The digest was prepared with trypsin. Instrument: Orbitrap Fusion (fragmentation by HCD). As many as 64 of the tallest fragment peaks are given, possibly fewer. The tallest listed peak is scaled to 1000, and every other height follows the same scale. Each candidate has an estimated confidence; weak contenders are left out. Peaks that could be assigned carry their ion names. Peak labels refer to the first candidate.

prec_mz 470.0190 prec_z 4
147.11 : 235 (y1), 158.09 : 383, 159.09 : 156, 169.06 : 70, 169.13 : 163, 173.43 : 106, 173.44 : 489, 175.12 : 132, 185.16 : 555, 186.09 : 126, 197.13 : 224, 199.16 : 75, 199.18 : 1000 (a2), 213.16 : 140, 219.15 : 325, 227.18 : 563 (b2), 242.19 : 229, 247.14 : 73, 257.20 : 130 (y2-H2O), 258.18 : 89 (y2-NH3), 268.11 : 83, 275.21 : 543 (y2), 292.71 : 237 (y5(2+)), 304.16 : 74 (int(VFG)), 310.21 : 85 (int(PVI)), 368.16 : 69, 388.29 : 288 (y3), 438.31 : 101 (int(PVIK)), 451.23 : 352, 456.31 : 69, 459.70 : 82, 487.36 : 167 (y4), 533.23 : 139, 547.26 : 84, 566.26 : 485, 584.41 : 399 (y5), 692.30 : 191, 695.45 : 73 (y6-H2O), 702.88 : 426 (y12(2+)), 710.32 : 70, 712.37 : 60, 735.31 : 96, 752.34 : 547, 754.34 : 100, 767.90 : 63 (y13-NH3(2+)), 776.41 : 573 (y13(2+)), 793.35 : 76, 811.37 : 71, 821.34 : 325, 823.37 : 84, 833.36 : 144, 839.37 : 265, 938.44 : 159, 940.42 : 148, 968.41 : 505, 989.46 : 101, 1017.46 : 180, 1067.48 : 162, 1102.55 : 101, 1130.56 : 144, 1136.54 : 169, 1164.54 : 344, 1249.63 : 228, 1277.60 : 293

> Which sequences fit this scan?
ILVFGARDYEEPVIKK 99%

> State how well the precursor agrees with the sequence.
The deviation from the calculated m/z of 470.0187 is +0.6 ppm.